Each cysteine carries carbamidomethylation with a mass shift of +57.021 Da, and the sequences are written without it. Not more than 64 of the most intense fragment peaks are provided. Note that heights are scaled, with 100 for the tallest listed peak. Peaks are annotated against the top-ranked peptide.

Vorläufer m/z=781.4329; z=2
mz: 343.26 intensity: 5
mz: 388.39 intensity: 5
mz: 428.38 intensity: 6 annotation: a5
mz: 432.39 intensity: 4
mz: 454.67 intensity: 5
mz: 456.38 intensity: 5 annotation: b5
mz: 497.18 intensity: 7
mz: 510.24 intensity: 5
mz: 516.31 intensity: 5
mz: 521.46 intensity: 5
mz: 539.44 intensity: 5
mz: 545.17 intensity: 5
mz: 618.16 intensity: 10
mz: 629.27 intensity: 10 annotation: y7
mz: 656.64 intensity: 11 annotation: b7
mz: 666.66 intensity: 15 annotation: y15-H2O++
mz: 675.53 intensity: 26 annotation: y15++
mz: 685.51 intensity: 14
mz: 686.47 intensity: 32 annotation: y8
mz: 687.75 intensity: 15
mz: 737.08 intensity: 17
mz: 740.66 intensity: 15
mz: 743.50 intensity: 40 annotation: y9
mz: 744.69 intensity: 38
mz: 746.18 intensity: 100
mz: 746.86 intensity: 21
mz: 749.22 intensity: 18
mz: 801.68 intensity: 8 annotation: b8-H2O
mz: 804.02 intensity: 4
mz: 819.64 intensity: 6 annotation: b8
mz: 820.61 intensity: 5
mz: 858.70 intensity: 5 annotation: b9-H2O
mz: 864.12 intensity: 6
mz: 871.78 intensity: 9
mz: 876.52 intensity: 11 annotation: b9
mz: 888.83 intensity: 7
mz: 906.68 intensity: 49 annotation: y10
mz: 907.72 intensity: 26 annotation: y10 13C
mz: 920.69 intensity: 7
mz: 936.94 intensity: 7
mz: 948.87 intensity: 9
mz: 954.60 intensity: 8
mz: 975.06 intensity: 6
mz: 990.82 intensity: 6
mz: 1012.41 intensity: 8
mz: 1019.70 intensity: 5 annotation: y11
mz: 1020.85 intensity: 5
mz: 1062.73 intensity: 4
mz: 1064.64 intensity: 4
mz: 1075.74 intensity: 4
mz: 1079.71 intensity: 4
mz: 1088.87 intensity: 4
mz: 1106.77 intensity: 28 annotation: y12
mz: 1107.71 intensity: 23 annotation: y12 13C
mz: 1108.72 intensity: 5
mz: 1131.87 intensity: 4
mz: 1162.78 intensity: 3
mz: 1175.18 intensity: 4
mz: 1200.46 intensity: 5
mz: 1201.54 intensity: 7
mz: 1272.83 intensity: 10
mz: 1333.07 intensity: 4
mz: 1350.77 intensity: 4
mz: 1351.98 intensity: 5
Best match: VISGVSLYGGPGLASGK (prob. 99%)
Mods: none; Chemical formula: C70H116N18O22; Calculated mass: 1560.8512 Da; Explained intensity: 40%; Cleavages seen: 7 of 16; Stretches of unproven order: V1-I2, S3-V5, P11-K17

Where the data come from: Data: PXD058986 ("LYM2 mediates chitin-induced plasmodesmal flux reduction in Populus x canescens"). Source species: Populus tremula x Populus alba. Experimental condition: strain: INRA 717-1B4; material: leaf; extract: chitin bead affinity pull-down, SDS-PAGE gel slice in-gel tryptic digest. For digestion, trypsin was used. MS instrument: LTQ Orbitrap Velos. Expect fragment mass errors of up to 0.5 m/z.